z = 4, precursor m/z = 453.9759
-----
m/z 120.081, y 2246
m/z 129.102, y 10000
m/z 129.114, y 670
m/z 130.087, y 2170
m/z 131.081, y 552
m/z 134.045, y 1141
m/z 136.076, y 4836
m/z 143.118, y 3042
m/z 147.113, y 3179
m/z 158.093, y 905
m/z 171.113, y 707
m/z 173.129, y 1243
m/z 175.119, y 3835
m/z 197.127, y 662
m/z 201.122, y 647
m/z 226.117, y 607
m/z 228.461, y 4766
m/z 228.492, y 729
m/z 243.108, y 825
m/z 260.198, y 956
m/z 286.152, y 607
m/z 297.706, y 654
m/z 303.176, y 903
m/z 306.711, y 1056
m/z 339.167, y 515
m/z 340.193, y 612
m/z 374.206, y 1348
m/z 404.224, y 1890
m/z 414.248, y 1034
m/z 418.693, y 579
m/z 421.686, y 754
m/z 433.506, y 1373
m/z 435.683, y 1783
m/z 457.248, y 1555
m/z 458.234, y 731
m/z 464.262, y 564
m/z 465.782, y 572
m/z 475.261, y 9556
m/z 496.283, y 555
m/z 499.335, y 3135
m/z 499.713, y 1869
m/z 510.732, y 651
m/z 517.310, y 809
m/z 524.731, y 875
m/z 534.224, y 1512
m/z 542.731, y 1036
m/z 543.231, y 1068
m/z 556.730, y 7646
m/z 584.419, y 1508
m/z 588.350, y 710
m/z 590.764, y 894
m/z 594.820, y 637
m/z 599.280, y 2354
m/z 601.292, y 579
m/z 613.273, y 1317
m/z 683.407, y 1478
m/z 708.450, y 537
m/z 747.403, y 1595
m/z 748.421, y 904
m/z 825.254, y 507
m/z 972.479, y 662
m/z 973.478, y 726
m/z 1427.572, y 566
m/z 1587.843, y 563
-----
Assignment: M(+15.99)EGHYVHAGNIIATQR, probability 99%
Elemental formula: C77H121N25O24S
Calculated monoisotopic mass: 1811.8737 Da
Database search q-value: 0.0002
Protein match: Large ribosomal subunit protein bL27m (MRPL27, Q9P0M9)
Taxon: Homo sapiens
Precursor neutral mass: 1811.874 Da
Stretches of unproven order: M1-H7, A8-G9
Peaks accounted for:
-----
m/z 120.081, y 2246, ann unknown
m/z 129.102, y 10000, ann unknown
m/z 129.114, y 670, ann imm(R)
m/z 130.087, y 2170, ann unknown
m/z 131.081, y 552, ann unknown
m/z 134.045, y 1141, ann unknown
m/z 136.076, y 4836, ann imm(Y)
m/z 143.118, y 3042, ann unknown
m/z 147.113, y 3179, ann unknown
m/z 158.093, y 905, ann y1-NH3
m/z 171.113, y 707, ann unknown
m/z 173.129, y 1243, ann unknown
m/z 175.119, y 3835, ann y1
m/z 197.127, y 662, ann unknown
m/z 201.122, y 647, ann unknown
m/z 226.117, y 607, ann unknown
m/z 228.461, y 4766, ann unknown
m/z 228.492, y 729, ann unknown
m/z 243.108, y 825, ann internal AGN
m/z 260.198, y 956, ann unknown
m/z 286.152, y 607, ann y2-NH3
m/z 297.706, y 654, ann unknown
m/z 303.176, y 903, ann y2
m/z 306.711, y 1056, ann unknown
m/z 339.167, y 515, ann unknown
m/z 340.193, y 612, ann unknown
m/z 374.206, y 1348, ann unknown
m/z 404.224, y 1890, ann y3
m/z 414.248, y 1034, ann unknown
m/z 418.693, y 579, ann unknown
m/z 421.686, y 754, ann unknown
m/z 433.506, y 1373, ann unknown
m/z 435.683, y 1783, ann b7^2
m/z 457.248, y 1555, ann y4-H2O
m/z 458.234, y 731, ann y4-NH3
m/z 464.262, y 564, ann unknown
m/z 465.782, y 572, ann unknown
m/z 475.261, y 9556, ann y4
m/z 496.283, y 555, ann unknown
m/z 499.335, y 3135, ann unknown
m/z 499.713, y 1869, ann b9^2
m/z 510.732, y 651, ann unknown
m/z 517.310, y 809, ann unknown
m/z 524.731, y 875, ann unknown
m/z 534.224, y 1512, ann unknown
m/z 542.731, y 1036, ann unknown
m/z 543.231, y 1068, ann unknown
m/z 556.730, y 7646, ann b10^2
m/z 584.419, y 1508, ann unknown
m/z 588.350, y 710, ann y5
m/z 590.764, y 894, ann unknown
m/z 594.820, y 637, ann unknown
m/z 599.280, y 2354, ann unknown
m/z 601.292, y 579, ann unknown
m/z 613.273, y 1317, ann b11^2
m/z 683.407, y 1478, ann unknown
m/z 708.450, y 537, ann unknown
m/z 747.403, y 1595, ann unknown
m/z 748.421, y 904, ann unknown
m/z 825.254, y 507, ann unknown
m/z 972.479, y 662, ann unknown
m/z 973.478, y 726, ann unknown
m/z 1427.572, y 566, ann unknown
m/z 1587.843, y 563, ann unknown
-----

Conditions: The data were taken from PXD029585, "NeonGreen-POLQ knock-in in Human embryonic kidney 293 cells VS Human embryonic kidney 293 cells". The sample was obtained from Homo sapiens. Experimental condition: strain: HEK-293T; material: nuclear extract; extract: mNeonGreen-Trap immunoprecipitation. The protease used was trypsin. Mass spectrometer Orbitrap Exploris 480, fragmentation HCD.